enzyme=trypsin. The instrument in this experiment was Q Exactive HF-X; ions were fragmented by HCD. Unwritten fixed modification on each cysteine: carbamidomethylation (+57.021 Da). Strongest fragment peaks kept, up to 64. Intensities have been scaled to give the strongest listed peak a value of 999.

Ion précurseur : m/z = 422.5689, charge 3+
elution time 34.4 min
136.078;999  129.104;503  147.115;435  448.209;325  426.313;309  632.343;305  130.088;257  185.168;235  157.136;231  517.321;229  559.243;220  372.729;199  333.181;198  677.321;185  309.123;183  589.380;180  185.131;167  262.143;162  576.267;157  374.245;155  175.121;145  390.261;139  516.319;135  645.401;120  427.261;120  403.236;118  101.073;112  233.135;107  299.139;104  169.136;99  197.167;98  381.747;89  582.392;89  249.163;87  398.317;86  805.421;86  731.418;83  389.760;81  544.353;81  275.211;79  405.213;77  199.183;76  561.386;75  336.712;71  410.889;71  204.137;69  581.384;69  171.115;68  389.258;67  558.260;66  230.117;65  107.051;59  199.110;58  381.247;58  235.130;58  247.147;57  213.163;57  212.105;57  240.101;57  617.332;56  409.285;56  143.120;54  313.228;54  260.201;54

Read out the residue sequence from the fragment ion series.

The precursor m/z of 422.5689 at charge 3+ translates to a neutral mass of 1264.685 Da.

y series, read from the C-terminus, beginning at water plus a proton (19.018):
y1 147.115: +128.097 = K
y2 262.143: +115.028 = D
y3 333.181: +71.038 = A
y4 448.209: +115.028 = D
y5 576.267: +128.058 = Q
y6 677.321: +101.054 = T
Spacing between the final y ion and MH+: 588.37 = a gap that this step does not resolve

b series, read from the N-terminus, starting from a proton (1.007):
b(n) 313.228: +312.221 = perhaps R + R
b(n) 426.313: +113.085 = L/I
b(n) 589.380: +163.067 = Y

These steps get as far as [312.221]LYTQDADK, leaving the gaps open. Leu and Ile weigh the same, so both are written L.

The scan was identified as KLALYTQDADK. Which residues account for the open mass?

KLA weighs 312.216, for the gap of 312.221.
The whole peptide comes to 1264.666 Da, against 1264.685 measured.

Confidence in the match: near certain
Peak identities:
136.078 immonium Y
129.104 y1-H2O
147.115 y1
448.209 y4
426.313 b4
130.088 y1-NH3
559.243 y5-NH3
333.181 y3
677.321 y6
589.380 b5
262.143 y2
576.267 y5
101.073 immonium Q
398.317 a4
561.386 a5
336.712 b6-H2O^2
558.260 y5-H2O
409.285 b4-NH3
313.228 b3